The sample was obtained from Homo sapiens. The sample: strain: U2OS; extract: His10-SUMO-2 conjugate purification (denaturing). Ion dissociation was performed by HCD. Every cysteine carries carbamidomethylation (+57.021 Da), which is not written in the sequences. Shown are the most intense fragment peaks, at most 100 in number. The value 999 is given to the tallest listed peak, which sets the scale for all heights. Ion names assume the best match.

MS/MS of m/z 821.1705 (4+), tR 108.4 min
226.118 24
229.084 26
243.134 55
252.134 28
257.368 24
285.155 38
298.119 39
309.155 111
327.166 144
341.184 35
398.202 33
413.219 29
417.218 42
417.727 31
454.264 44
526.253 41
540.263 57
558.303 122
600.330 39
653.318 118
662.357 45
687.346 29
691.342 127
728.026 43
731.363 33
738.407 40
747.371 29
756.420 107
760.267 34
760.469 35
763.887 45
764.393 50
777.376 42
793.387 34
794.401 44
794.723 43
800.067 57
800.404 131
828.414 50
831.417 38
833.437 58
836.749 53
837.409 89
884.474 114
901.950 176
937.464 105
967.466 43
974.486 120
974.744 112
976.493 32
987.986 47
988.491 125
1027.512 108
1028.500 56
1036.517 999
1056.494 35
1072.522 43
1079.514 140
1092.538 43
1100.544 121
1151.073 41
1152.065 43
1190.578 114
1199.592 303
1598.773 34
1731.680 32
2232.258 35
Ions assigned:
662.357	y5
777.376	y6
763.887	y12²⁺
828.414	y13²⁺
901.950	y14²⁺
937.464	y15²⁺
987.986	y16²⁺
1036.517	y17²⁺
691.342	y17³⁺
1100.544	y18²⁺
1151.073	y19²⁺
1199.592	y20²⁺
800.067	y20³⁺
600.330	b6
756.420	b8
884.474	b9
1027.512	y17-H2O²⁺
1190.578	y20-H2O²⁺
454.264	b5-H2O
738.407	b8-H2O
226.118	QP internal
285.155	QGV internal
309.155	QPT-H2O internal
327.166	QPT internal
398.202	QPTA internal
764.393	y12²⁺+i
800.404	y20³⁺+i
Candidates: {"SLLSAQGVQPTQPTAFEFVRPYSDYLNPR": "90%"}
Mods: none
Calculated mass: 3280.6517 Da
Mass error: +0.4 ppm
Cleavages seen: 13 of 28
From protein: Cyclin-T1 (CCNT1, O60563)
Residues: 666-694
Organism: Homo sapiens
Measured neutral mass: 3280.653 Da
Order not shown by the fragments: S1-Q6, G7-V8, F18-S23, Y25-R29